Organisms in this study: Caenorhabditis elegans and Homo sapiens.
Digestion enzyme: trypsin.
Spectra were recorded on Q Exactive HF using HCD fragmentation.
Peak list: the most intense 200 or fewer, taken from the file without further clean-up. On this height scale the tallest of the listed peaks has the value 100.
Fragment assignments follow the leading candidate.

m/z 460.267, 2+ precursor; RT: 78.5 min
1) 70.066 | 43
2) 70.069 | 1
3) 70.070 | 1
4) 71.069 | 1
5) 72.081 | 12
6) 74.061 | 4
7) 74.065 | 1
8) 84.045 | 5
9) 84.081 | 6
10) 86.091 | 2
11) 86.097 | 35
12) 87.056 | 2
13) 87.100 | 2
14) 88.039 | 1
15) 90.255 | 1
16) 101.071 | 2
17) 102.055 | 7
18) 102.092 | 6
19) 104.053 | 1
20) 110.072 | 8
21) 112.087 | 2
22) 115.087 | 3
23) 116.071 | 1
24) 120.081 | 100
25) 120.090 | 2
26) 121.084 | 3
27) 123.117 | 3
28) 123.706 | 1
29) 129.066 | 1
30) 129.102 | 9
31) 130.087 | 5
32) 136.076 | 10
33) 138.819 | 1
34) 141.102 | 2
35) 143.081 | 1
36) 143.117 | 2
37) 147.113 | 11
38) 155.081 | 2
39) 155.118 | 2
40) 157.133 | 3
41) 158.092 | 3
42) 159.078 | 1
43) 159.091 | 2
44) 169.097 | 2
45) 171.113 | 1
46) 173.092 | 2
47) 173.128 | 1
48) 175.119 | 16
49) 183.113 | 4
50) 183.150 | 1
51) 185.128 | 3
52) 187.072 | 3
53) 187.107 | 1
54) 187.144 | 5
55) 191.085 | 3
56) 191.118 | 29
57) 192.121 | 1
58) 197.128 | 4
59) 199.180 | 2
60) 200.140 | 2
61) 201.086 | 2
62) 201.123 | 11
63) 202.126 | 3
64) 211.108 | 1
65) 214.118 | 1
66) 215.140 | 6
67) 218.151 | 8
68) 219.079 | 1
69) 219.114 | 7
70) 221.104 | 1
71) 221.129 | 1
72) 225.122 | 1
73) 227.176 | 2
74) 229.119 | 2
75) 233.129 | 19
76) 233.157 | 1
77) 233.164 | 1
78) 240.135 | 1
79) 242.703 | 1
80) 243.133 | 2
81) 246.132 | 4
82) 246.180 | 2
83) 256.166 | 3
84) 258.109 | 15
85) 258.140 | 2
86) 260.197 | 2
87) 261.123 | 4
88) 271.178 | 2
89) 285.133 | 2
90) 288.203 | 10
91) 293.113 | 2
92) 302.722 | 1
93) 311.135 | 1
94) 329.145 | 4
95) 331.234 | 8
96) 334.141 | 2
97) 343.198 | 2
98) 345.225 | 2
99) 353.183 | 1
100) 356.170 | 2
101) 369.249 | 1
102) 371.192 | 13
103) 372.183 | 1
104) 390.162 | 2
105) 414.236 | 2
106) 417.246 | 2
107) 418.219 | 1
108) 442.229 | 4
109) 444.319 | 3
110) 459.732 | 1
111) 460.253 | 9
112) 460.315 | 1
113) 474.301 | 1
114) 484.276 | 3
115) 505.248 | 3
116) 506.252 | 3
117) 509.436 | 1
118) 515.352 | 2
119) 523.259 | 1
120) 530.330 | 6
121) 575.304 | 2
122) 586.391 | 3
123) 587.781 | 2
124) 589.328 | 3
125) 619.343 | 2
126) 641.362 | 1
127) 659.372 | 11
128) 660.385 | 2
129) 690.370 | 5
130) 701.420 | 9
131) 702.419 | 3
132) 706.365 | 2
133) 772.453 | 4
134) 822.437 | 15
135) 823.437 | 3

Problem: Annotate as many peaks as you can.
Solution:
147.113: y1+ +K
218.151: y2+ +A
331.234: y3+ +I
444.319: y4+ +L
515.352: y5+ +A
586.391: y6+ +A
701.420: y7+ +D
772.453: y8+ +A
219.114: b2+ +FA
334.141: b3+ +D
129.102: y1-H2O+
130.087: y1-NH3+
200.140: y2-H2O+
201.123: y2-NH3+
191.118: a2+
256.166: internal-AAL
258.109: internal-ADA
329.145: internal-ADAA
369.249: internal-AALI
371.192: internal-DAAL
84.081: imm(K-NH3)
86.097: imm(L/I)
88.039: imm(D)
120.081: imm(F)
87.100: imm(L/I) M+1
121.084: imm(F) M+1
192.121: a2+ M+1
202.126: y2-NH3+ M+1
702.419: y7+ M+1

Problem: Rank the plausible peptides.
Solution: {"FADAALIAK": 0.99}

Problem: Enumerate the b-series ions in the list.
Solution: b2 and b3.

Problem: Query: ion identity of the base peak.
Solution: Peak m/z 120.081 -> imm(F): the immonium ion of phenylalanine.

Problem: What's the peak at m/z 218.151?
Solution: m/z 218.151 is y2+: the last 2 residues (AK), charge 1+.